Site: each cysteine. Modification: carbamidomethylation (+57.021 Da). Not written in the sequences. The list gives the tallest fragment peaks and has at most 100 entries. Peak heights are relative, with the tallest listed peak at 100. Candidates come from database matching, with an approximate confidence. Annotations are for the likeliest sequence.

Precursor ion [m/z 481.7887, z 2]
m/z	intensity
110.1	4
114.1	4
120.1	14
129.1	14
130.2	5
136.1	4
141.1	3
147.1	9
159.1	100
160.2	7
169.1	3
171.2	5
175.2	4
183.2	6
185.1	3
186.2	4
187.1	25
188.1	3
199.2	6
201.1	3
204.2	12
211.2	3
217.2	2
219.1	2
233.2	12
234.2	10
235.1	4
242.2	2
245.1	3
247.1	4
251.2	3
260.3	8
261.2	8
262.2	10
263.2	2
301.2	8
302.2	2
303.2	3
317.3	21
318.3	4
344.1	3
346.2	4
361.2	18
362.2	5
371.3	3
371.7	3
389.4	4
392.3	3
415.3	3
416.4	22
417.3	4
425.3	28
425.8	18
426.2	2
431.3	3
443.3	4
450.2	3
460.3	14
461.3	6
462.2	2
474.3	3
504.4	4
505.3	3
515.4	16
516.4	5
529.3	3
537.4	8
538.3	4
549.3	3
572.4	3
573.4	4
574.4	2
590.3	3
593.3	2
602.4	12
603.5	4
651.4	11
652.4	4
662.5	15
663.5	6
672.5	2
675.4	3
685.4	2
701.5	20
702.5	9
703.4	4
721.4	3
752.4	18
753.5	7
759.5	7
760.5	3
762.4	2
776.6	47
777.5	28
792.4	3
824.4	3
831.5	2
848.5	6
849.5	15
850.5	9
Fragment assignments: F immonium at 120.1; y1-H2O at 129.1; y1 at 147.1; a2 at 159.1; b2-H2O at 169.1; y2-H2O at 186.2; b2 at 187.1; y2 at 204.2; b3 at 301.2; y3 at 317.3; y4 at 416.4; y4 isotope at 417.3; b4-NH3 at 431.3; y5 at 515.4; y5 isotope at 516.4; b5-H2O at 529.3; y6 at 662.5; y6 isotope at 663.5; y7 at 776.6; y7 isotope at 777.5
Peptide call: SVNFVVLGK
Probability correct: 0.99
Modified residues: none
Monoisotopic mass: 961.5597 Da
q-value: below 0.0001
Species: Nitrosopumilus maritimus
Measured neutral mass: 961.563 Da
Residues the ladder does not order: S1-V2

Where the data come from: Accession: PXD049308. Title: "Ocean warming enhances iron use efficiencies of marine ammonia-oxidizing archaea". Source species: Nitrosopumilus maritimus SCM1. Sample details: strain: SCM1; material: whole cells; medium: trace metal clean medium with 1 mM ammonia. For digestion, trypsin was used. Analysis was carried out on Orbitrap Fusion. The fragment scans are low resolution (about ±0.5 m/z).